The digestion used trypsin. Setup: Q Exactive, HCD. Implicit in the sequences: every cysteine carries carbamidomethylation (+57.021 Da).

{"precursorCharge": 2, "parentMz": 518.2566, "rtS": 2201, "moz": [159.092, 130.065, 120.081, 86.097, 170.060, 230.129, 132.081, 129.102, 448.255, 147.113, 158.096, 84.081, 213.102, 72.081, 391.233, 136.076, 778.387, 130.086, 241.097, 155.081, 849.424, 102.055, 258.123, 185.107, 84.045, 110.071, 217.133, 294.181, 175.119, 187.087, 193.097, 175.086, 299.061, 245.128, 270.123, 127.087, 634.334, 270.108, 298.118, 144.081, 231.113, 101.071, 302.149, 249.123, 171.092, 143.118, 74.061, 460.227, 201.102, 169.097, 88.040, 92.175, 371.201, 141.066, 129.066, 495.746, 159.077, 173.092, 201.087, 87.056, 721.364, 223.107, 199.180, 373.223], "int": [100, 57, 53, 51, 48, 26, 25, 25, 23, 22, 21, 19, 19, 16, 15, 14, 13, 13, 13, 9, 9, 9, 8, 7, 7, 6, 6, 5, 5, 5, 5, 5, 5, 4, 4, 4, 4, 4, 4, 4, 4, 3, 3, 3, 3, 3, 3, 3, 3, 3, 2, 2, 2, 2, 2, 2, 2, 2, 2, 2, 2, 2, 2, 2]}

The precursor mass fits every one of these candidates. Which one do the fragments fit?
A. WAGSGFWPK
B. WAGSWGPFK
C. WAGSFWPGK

B = WAGSWGPFK.

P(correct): 0.99
Annotation:
147.113 y1
294.181 y2
391.233 y3
448.255 y4
634.334 y5
721.364 y6
778.387 y7
849.424 y8
258.123 b2
129.102 y1-H2O
130.086 y1-NH3
373.223 y3-H2O
230.129 a2
302.149 internal GPF
84.081 immonium K-NH3
120.081 immonium F
159.092 immonium W